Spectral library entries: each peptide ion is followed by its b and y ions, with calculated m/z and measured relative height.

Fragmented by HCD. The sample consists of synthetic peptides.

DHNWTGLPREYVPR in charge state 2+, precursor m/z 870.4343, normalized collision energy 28
#1 <175.119, 2> "y1"
#2 <253.093, 3> "b2"
#3 <272.172, 2> "y2"
#4 <367.136, 2> "b3"
#5 <534.303, 4> "y4"
#6 <553.215, 2> "b4"
#7 <711.284, 1> "b6"
#8 <734.852, 2> "b12^2"
#9 <744.391, 3> "y12^2"
#10 <812.921, 100> "y13^2"
#11 <824.369, 2> "b7"
#12 <916.500, 1> "y7"
#13 <1206.565, 3> "b10"
#14 <1468.697, 3> "b12"

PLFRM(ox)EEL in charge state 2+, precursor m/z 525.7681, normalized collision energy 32
#1 <132.102, 29> "y1"
#2 <211.144, 56> "b2"
#3 <257.660, 3> "b4^2"
#4 <261.145, 3> "y2"
#5 <331.178, 6> "b5^2"
#6 <358.213, 4> "b3"
#7 <395.699, 35> "b6^2"
#8 <460.221, 58> "b7^2"
#9 <514.314, 9> "b4"
#10 <661.349, 4> "b5"
#11 <693.324, 21> "y5"
#12 <790.392, 22> "b6"
#13 <840.392, 100> "y6"
#14 <919.434, 23> "b7"
#15 <953.476, 56> "y7"

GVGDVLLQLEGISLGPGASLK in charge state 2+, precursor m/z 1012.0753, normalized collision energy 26
#1 <147.113, 10> "y1"
#2 <329.146, 18> "b4"
#3 <428.214, 16> "b5"
#4 <541.298, 24> "b6"
#5 <572.340, 29> "y6"
#6 <629.362, 56> "y7"
#7 <654.382, 28> "b7"
#8 <742.446, 29> "y8"
#9 <782.441, 33> "b8"
#10 <829.478, 48> "y9"
#11 <895.525, 45> "b9"
#12 <942.562, 10> "y10"
#13 <999.583, 64> "y11"
#14 <1081.589, 16> "b11"
#15 <1128.626, 100> "y12"
#16 <1241.710, 82> "y13"
#17 <1369.769, 41> "y14"
#18 <1482.853, 45> "y15"
#19 <1595.937, 12> "y16"

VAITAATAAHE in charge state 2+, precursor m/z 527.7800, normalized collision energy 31
#1 <171.113, 68> "b2"
#2 <284.197, 16> "b3"
#3 <285.119, 54> "y2"
#4 <356.156, 21> "y3"
#5 <385.245, 11> "b4"
#6 <386.185, 5> "y8^2"
#7 <427.194, 15> "y4"
#8 <442.727, 4> "y9^2"
#9 <456.282, 3> "b5"
#10 <528.241, 29> "y5"
#11 <599.278, 46> "y6"
#12 <670.315, 67> "y7"
#13 <771.363, 100> "y8"
#14 <884.447, 30> "y9"
#15 <955.484, 17> "y10"

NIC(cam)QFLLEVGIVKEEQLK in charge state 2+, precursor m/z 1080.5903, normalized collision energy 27
#1 <147.113, 11> "y1"
#2 <228.134, 16> "b2"
#3 <260.197, 28> "y2"
#4 <388.165, 19> "b3"
#5 <388.255, 19> "y3"
#6 <516.224, 22> "b4"
#7 <517.298, 19> "y4"
#8 <646.341, 17> "y5"
#9 <663.292, 42> "b5"
#10 <774.436, 16> "y6"
#11 <776.376, 37> "b6"
#12 <873.504, 18> "y7"
#13 <889.460, 24> "b7"
#14 <967.027, 40> "y16^2"
#15 <986.588, 13> "y8"
#16 <1018.503, 21> "b8"
#17 <1043.609, 100> "y9"
#18 <1142.678, 52> "y10"
#19 <1271.721, 67> "y11"
#20 <1384.805, 47> "y12"
#21 <1497.889, 20> "y13"
#22 <1644.957, 22> "y14"
#23 <1773.016, 17> "y15"

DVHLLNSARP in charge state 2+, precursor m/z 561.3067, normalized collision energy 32
#1 <116.071, 6> "y1"
#2 <215.103, 2> "b2"
#3 <272.172, 2> "y2"
#4 <343.209, 3> "y3"
#5 <352.162, 71> "b3"
#6 <430.241, 7> "y4"
#7 <454.259, 100> "y8^2"
#8 <465.246, 22> "b4"
#9 <544.284, 28> "y5"
#10 <578.330, 5> "b5"
#11 <657.368, 59> "y6"
#12 <692.373, 1> "b6"
#13 <770.452, 47> "y7"
#14 <907.511, 7> "y8"

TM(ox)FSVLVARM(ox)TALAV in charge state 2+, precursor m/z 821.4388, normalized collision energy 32
#1 <118.086, 7> "y1"
#2 <189.123, 21> "y2"
#3 <249.090, 100> "b2"
#4 <302.207, 8> "y3"
#5 <396.159, 32> "b3"
#6 <483.191, 16> "b4"
#7 <582.259, 11> "b5"
#8 <584.796, 15> "b10^2"
#9 <635.320, 15> "b11^2"
#10 <670.839, 11> "b12^2"
#11 <695.343, 7> "b6"
#12 <777.429, 13> "y7"
#13 <848.466, 30> "y8"
#14 <947.534, 36> "y9"
#15 <1021.550, 11> "b9"
#16 <1060.618, 42> "y10"
#17 <1159.687, 14> "y11"
#18 <1246.719, 18> "y12"
#19 <1340.670, 13> "b12"
#20 <1393.787, 21> "y13"

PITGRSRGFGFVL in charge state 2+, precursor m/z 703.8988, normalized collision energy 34
#1 <132.102, 28> "y1"
#2 <211.144, 100> "b2"
#3 <231.170, 61> "y2"
#4 <312.192, 24> "b3"
#5 <384.727, 28> "b7^2"
#6 <413.238, 17> "b8^2"
#7 <486.772, 19> "b9^2"
#8 <515.283, 31> "b10^2"
#9 <519.796, 7> "y9^2"
#10 <525.314, 24> "b5"
#11 <548.307, 15> "y10^2"
#12 <588.817, 85> "b11^2"
#13 <598.830, 54> "y11^2"
#14 <638.352, 94> "b12^2"
#15 <639.350, 22> "y6"
#16 <655.372, 20> "y12^2"
#17 <768.448, 20> "b7"
#18 <795.451, 11> "y7"
#19 <882.483, 37> "y8"
#20 <1095.606, 6> "y10"
#21 <1176.627, 6> "b11"
#22 <1196.653, 17> "y11"

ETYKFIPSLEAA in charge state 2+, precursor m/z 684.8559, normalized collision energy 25
#1 <161.092, 43> "y2"
#2 <231.098, 4> "b2"
#3 <290.135, 10> "y3"
#4 <403.219, 3> "y4"
#5 <483.750, 6> "b8^2"
#6 <490.251, 3> "y5"
#7 <540.292, 14> "b9^2"
#8 <587.304, 87> "y6"
#9 <604.814, 58> "b10^2"
#10 <640.332, 11> "b11^2"
#11 <669.324, 14> "b5"
#12 <700.388, 5> "y7"
#13 <782.408, 100> "b6"
#14 <879.461, 4> "b7"
#15 <966.493, 29> "b8"
#16 <975.551, 3> "y9"
#17 <1079.577, 47> "b9"
#18 <1138.614, 2> "y10"
#19 <1208.620, 45> "b10"